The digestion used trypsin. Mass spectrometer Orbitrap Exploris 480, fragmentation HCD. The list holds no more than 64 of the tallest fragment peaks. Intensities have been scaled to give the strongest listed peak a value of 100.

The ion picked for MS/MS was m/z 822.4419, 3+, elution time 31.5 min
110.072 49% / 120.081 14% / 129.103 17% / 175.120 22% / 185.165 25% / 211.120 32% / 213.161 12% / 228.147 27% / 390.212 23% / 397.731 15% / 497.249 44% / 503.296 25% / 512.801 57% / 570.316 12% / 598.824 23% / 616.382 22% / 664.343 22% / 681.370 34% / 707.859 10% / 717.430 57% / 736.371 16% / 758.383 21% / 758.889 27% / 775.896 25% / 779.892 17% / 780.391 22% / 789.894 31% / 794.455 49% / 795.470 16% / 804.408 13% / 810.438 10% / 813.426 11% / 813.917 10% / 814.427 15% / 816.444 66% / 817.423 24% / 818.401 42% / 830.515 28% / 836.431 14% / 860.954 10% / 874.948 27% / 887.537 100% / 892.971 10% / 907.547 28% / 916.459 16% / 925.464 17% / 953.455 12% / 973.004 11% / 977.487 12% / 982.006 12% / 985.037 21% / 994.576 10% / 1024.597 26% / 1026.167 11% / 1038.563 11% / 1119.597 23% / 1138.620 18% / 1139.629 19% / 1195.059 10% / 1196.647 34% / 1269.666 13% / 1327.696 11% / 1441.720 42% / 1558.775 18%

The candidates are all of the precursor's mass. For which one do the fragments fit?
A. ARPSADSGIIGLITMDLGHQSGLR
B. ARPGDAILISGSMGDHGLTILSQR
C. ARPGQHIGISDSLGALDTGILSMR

Result: B, ARPGDAILISGSMGDHGLTILSQR. Matched ions (b and y): 6 for A, 39 for B and 3 for C.

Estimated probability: 99%
Annotated peaks: {"110.072": "Imm-H", "175.120": "y1", "211.120": "b2-NH3", "228.147": "b2", "390.212": "y3", "397.731": "b8^2", "497.249": "b5", "503.296": "y4", "512.801": "y9^2", "570.316": "y10^2", "598.824": "y11^2", "616.382": "y5", "664.343": "y12^2", "681.370": "b7", "707.859": "y13^2", "717.430": "y6", "736.371": "y14^2", "779.892": "y15^2", "780.391": "y15^2+i", "789.894": "b16^2", "794.455": "b8", "816.444": "parent-H2O^3", "818.401": "b17^2", "830.515": "y7", "836.431": "y16^2", "874.948": "b18^2", "887.537": "y8", "892.971": "y17^2", "907.547": "b9", "916.459": "b19-H2O^2", "925.464": "b19^2", "973.004": "b20-H2O^2", "982.006": "b20^2", "985.037": "y19^2", "994.576": "b10", "1024.597": "y9", "1038.563": "b21^2", "1119.597": "y22^2", "1138.620": "b12", "1139.629": "y10", "1196.647": "y11", "1269.666": "b13", "1327.696": "y12", "1441.720": "b15", "1558.775": "y15"}